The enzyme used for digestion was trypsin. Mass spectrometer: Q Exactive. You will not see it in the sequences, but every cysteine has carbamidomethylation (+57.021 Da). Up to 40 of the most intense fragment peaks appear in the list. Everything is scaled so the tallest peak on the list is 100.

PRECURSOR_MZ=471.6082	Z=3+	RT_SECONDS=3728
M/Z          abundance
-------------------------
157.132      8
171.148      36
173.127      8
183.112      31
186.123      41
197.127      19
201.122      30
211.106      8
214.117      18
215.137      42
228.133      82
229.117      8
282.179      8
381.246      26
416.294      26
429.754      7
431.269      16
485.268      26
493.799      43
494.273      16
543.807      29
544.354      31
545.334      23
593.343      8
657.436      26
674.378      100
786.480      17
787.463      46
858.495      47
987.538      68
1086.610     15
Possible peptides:
#1 LNVVEAIEEIRK | very strong, 99%
Modified residues: none
Precursor mass error: -0.5 ppm
Cleavages seen: 8 of 11
Residues whose order the peaks leave open: L1-N2, I10-K12
Assignments: 416.294 y3, 545.334 y4, 674.378 y5, 787.463 y6, 858.495 y7, 429.754 y7^2, 987.538 y8, 494.273 y8^2, 1086.610 y9, 543.807 y9^2, 593.343 y10^2, 228.133 b2, 485.268 y8-H2O^2, 211.106 b2-NH3, 186.123 internal NV-CO, 201.122 internal VE-CO, 214.117 internal NV, 229.117 internal VE
Likely interfering peptide: EIALSLELLAGKR (3+), giving 431.269 y4, 544.354 y5, 657.436 y6, 786.480 y7